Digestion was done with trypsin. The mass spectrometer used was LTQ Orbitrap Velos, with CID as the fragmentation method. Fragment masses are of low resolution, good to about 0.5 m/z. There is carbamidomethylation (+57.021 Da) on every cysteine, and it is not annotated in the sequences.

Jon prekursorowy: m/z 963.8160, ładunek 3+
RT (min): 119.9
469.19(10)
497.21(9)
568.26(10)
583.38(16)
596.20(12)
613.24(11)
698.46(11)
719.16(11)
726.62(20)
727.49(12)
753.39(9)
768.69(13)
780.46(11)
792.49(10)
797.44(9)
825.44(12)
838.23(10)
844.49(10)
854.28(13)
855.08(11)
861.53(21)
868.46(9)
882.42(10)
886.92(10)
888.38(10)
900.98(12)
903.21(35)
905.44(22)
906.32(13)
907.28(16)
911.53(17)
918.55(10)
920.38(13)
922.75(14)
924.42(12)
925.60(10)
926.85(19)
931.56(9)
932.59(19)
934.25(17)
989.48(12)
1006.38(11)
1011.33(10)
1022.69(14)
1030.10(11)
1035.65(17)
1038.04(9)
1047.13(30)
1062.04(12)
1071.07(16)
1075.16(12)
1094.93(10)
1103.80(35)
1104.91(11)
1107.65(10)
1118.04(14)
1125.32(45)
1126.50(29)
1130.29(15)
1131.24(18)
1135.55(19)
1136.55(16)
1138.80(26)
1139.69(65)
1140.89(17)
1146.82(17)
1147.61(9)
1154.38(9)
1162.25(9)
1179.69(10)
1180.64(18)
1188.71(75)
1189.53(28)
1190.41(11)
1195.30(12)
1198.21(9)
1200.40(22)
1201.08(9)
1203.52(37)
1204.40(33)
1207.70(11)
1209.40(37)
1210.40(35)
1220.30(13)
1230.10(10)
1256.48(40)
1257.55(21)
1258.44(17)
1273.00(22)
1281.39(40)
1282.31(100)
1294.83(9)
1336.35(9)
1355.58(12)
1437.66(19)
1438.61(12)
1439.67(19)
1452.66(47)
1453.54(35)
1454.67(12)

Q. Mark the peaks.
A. 583.38: y4 | 861.53: y6 +YD | 1125.32: y8 +YT | 1256.48: y9 +M | 1355.58: y10 +V | 1452.66: y11 +P | 905.44: y14²⁺ +NNE | 1047.13: y16²⁺ +FK(+8.01) | 1103.80: y17²⁺ +L | 1188.71: y19²⁺ +VA | 1281.39: y20²⁺ +W | 613.24: b6 | 797.44: b8 +AL | 1437.66: b13 | 698.46: y5 or y16³⁺ | 1126.50: y8 iso1 | 1257.55: y9 iso1 | 1438.61: b13 iso1 | 1453.54: y11 iso1

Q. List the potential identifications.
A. GGNVWVALFK(+8.01)NNEPVMYTYDEYK(+8.01)K(+8.01) (confidence 0.99)

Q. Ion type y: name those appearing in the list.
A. y4, y6, y8, y9, y10, y11, y14, y16, y17, y19 and y20.

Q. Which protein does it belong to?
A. Collagen alpha-1(VIII) chain (COL8A1, P27658), residues 671 to 694.

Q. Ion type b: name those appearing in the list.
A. b6, b8 and b13.

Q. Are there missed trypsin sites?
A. Count: 0.